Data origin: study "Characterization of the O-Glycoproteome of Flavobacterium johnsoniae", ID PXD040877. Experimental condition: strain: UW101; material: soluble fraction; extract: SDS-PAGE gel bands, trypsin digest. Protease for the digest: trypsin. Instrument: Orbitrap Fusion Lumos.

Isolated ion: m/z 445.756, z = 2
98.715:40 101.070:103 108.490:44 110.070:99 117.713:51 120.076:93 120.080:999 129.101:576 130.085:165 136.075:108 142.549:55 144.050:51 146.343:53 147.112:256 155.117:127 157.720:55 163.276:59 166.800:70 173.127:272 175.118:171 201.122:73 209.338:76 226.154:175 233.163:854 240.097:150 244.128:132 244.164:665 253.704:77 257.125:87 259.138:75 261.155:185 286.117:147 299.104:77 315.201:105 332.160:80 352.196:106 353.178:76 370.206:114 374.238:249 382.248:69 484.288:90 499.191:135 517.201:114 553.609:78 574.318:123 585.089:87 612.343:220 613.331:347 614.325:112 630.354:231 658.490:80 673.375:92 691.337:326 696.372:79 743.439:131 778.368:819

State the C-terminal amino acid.
Lysine, i.e. K.

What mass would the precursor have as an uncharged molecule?
Neutral mass = 2 × (m/z − 1.00728) = 889.497 Da.

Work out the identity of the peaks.
147.112,y1 +K
374.238,y3 +LN
743.439,y6 +IQQ
261.155,b2 +FI
630.354,b5 +QQL
129.101,y1-H2O
130.085,y1-NH3
244.128,y2-NH3
484.288,y4-H2O
612.343,b5-H2O
613.331,b5-NH3
233.163,a2
370.206,int. IQQ
101.070,imm(Q)
120.080,imm(F)

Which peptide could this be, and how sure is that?
FIQQLNK [98%]

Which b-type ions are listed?
b2 and b5.

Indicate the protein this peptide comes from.
AAA ATPase (Fjoh_0999, A5FL82), residues 519 to 525.

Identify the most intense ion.
m/z 120.080 = imm(F); the immonium ion of phenylalanine.